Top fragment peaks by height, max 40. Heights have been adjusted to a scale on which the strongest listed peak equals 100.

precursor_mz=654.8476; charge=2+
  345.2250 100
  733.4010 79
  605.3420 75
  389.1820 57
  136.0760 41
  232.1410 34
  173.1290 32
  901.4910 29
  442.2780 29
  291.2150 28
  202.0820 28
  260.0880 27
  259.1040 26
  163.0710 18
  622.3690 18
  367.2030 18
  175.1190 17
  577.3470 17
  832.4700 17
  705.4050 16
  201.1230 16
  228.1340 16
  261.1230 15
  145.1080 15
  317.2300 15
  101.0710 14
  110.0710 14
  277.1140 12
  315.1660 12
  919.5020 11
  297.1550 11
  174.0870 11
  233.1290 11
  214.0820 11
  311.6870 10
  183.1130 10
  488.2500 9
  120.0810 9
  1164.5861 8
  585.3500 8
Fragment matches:
| m/z | ion |
|---|---|
| 175.1190 | y1 |
| 232.1410 | a1 |
| 345.2250 | a2 |
| 101.0710 | immonium Q |
| 136.0760 | immonium Y |
| 145.1080 | whole tag |
Assignment: [iTRAQ4plex]-DIEDQILYR
Certainty: 0.55
Competing matches: nothing close
Observed mass: 1307.681 Da

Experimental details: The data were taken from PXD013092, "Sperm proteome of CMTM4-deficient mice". The sample comes from Mus musculus. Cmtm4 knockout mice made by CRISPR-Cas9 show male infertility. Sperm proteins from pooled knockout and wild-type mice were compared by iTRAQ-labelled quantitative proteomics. The sample: material: sperm; itraq mix: Cmtm4 knockout and wild type. For digestion, trypsin was used. What were the spectra measured on? Q Exactive.